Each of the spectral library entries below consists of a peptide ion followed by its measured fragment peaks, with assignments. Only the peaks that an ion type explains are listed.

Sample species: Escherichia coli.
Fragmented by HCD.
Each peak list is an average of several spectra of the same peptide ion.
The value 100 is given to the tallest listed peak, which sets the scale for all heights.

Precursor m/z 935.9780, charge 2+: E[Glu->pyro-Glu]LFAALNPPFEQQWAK
120.081 32 imm. F
129.102 4 y1-H2O+
147.113 4 y1+
157.133 2 internal AL-CO
185.128 3 internal AL
197.128 2 a2+
201.123 1 y2-NH3+
218.150 3 y2+
219.113 2 internal FA
228.135 4 internal LN
290.150 3 internal FAA
299.172 3 internal ALN
344.197 7 a3+
372.192 67 b3+
404.230 3 y3+
415.235 9 a4+
443.229 100 b4+
471.223 4 internal PPFE
486.272 3 a5+
514.266 57 b5+
565.785 16 y9++
599.281 5 internal PPFEQ
627.351 3 b6+
660.347 5 y5+
727.341 8 internal PPFEQQ
789.385 3 y6+
1033.512 12 y8+
1112.557 5 y9-H2O+
1113.547 5 y9-H2O+ iso1
1130.562 78 y9+
1244.608 14 y10+
1357.681 3 y11+
Reliability: 0.99